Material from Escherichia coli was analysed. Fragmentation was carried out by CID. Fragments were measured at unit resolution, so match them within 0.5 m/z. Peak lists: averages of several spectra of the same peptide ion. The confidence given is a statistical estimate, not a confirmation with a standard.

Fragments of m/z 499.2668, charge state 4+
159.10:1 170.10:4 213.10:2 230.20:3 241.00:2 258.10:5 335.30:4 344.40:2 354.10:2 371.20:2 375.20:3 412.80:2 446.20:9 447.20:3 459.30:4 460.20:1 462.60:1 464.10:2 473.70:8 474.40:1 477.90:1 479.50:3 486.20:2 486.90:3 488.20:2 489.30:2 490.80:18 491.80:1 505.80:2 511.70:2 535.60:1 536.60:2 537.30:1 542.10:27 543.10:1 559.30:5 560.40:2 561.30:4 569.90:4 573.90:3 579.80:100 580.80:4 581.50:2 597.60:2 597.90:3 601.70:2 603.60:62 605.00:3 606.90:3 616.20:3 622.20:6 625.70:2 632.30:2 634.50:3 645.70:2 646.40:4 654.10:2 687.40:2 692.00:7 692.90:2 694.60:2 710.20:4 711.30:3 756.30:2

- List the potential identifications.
  WALLKDEQSVHQIAAER, 0.99

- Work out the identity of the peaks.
    230.20 a2
  258.10 b2
  375.20 y3
  446.20 y4
  447.20 y4 iso1
  473.70 b12-NH3^3+ or b12-H2O^3+
  542.10 y14^3+
  559.30 y5
  560.40 y5 iso1
  569.90 y10^2+
  579.80 y15^3+
  603.60 y16^3+
  634.50 y11^2+
  692.00 y12^2+

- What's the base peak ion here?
  Peak at m/z 579.80, assigned y15^3+: the last 15 residues (LLKDEQSVHQIAAER), charge 3+.

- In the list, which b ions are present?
  b2.

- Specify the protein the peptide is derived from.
  Quercetin 2,3-dioxygenase (yhhW, P46852), residues 165 to 181.